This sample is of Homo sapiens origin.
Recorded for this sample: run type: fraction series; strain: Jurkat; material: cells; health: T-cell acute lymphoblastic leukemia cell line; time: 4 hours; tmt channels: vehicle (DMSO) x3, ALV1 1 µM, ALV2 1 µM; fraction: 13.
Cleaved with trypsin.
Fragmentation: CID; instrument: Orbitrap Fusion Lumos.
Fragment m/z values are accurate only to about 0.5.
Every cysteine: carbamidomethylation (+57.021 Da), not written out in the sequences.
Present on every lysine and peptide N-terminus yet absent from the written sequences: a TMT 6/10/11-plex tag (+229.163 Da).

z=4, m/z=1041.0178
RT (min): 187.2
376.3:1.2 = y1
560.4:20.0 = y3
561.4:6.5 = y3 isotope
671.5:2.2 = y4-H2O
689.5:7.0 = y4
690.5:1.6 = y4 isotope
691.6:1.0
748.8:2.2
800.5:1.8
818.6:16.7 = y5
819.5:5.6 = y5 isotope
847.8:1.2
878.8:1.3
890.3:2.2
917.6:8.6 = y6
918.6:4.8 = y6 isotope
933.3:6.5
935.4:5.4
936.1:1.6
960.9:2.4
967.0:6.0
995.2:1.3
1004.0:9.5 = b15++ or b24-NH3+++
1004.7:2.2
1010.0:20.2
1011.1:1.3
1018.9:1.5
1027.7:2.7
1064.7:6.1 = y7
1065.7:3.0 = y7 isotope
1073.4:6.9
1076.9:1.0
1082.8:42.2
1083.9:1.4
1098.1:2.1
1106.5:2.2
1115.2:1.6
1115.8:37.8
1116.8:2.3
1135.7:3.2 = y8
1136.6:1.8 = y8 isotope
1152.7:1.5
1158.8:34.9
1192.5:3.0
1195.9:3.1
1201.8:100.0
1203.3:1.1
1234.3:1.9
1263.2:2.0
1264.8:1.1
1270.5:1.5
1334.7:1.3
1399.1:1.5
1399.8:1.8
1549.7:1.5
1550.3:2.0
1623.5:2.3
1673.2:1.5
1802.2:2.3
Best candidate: NGSFWRPPPLNPYLHGMSEEQETEAFVEEPSK (90%)
Mods: only the fixed ones
Elemental formula: C182[13C]8H280N44[15N]2O57S
Calculated monoisotopic mass: 4160.0355 Da
Share of listed intensity explained: 23%
Bond coverage: 7 of 31
Residues whose order the peaks leave open: N1-E24, P30-S31